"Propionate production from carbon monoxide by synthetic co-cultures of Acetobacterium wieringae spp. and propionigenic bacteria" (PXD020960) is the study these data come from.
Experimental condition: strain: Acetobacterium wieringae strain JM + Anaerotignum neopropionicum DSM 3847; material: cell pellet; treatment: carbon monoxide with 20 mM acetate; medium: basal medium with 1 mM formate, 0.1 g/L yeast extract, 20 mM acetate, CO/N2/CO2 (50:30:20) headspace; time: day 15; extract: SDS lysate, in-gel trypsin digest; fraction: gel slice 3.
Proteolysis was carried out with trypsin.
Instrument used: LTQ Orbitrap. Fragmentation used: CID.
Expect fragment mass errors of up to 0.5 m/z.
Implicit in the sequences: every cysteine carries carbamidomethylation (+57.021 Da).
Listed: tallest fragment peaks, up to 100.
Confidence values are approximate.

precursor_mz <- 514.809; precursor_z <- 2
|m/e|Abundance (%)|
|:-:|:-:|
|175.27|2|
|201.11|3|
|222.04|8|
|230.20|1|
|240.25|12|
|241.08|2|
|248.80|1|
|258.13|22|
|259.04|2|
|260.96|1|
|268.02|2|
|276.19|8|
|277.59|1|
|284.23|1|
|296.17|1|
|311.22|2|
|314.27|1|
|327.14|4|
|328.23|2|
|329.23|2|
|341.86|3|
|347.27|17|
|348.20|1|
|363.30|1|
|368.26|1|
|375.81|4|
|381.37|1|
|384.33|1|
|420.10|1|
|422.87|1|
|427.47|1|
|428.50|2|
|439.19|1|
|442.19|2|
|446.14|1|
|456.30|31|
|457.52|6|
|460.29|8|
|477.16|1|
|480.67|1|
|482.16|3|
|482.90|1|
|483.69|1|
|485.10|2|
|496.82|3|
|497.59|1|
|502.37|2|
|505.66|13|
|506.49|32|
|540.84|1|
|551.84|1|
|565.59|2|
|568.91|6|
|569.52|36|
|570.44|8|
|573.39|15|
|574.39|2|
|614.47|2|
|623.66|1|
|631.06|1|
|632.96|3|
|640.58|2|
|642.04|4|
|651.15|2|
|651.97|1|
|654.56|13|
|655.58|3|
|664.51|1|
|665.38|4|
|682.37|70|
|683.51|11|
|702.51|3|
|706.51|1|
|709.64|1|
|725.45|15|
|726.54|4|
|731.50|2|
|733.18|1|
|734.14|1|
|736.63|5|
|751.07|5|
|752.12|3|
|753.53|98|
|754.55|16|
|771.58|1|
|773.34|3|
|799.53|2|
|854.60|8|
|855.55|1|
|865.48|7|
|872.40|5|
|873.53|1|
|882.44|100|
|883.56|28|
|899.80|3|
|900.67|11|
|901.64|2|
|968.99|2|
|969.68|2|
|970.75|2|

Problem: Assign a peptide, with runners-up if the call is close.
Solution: RVAEILAEK
Probability: 99%

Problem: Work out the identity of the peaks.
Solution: y2-H2O 258.13; y2 276.19; b3 327.14; y3 347.27; b4 456.30; y4 460.29; p-H2O(2+) 505.66; b5 569.52; b5 isotope 570.44; y5 573.39; y5 isotope 574.39; a6 654.56; b6-NH3 665.38; b6 682.37; b6 isotope 683.51; y6 702.51; a7 725.45; b7 753.53; b7 isotope 754.55; b8-NH3 865.48; b8 882.44; b8 isotope 883.56

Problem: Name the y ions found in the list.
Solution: y2, y3, y4, y5 and y6.

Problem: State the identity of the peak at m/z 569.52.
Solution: m/z 569.52 corresponds to b5, i.e. the first 5 residues (RVAEI), charge 1+.

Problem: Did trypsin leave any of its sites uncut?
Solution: The count is 1, after R1.